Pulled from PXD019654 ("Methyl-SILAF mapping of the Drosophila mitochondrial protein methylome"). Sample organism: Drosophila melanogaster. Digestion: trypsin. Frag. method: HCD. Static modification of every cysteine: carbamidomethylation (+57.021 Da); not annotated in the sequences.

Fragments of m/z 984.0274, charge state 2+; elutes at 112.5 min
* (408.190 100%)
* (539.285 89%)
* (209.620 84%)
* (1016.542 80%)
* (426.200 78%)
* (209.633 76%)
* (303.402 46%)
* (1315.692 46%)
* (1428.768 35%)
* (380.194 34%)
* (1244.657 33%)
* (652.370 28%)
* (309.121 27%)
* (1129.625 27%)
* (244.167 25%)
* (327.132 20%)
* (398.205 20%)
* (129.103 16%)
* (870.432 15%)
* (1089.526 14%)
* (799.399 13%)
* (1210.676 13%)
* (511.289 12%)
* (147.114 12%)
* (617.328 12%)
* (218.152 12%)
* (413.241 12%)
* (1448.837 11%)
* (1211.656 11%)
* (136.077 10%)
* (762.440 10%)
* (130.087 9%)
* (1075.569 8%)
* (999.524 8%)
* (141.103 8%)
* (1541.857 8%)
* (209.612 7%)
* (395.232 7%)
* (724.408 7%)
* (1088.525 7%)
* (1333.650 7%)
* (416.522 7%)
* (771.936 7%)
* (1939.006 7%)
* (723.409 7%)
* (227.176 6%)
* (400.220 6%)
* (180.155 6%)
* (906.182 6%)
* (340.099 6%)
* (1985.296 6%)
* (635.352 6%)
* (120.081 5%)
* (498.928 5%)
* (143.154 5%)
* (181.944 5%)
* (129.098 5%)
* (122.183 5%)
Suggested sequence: (-17.03)-QGASVILADLPSSKGNEVAK, probability 0.99
Elemental formula: C85H143N23O30
Matched intensity: 59%
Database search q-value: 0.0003
Species: Drosophila melanogaster
Precursor neutral mass: 1966.040 Da
Residues the ladder does not order: Q1-S4, P11-K14, G15-V18
Peaks accounted for:
* (408.190 100%) (b5-H2O)
* (539.285 89%) (b6)
* (209.620 84%) (?)
* (1016.542 80%) (y10)
* (426.200 78%) (b5)
* (209.633 76%) (?)
* (303.402 46%) (?)
* (1315.692 46%) (y13)
* (1428.768 35%) (y14)
* (380.194 34%) (?)
* (1244.657 33%) (y12)
* (652.370 28%) (b7)
* (309.121 27%) (b4-H2O)
* (1129.625 27%) (y11)
* (244.167 25%) (?)
* (327.132 20%) (b4)
* (398.205 20%) (a5)
* (129.103 16%) (y1-H2O)
* (870.432 15%) (?)
* (1089.526 14%) (?)
* (799.399 13%) (?)
* (1210.676 13%) (?)
* (511.289 12%) (a6)
* (147.114 12%) (y1)
* (617.328 12%) (y6)
* (218.152 12%) (y2)
* (413.241 12%) (internal ILAD)
* (1448.837 11%) (?)
* (1211.656 11%) (?)
* (136.077 10%) (?)
* (762.440 10%) (?)
* (130.087 9%) (y1-NH3)
* (1075.569 8%) (?)
* (999.524 8%) (y10-NH3)
* (141.103 8%) (?)
* (1541.857 8%) (y15)
* (209.612 7%) (?)
* (395.232 7%) (?)
* (724.408 7%) (?)
* (1088.525 7%) (?)
* (1333.650 7%) (?)
* (416.522 7%) (?)
* (771.936 7%) (?)
* (1939.006 7%) (?)
* (723.409 7%) (b8)
* (227.176 6%) (internal IL)
* (400.220 6%) (internal PSSK)
* (180.155 6%) (?)
* (906.182 6%) (?)
* (340.099 6%) (?)
* (1985.296 6%) (?)
* (635.352 6%) (?)
* (120.081 5%) (?)
* (498.928 5%) (?)
* (143.154 5%) (?)
* (181.944 5%) (?)
* (129.098 5%) (?)
* (122.183 5%) (?)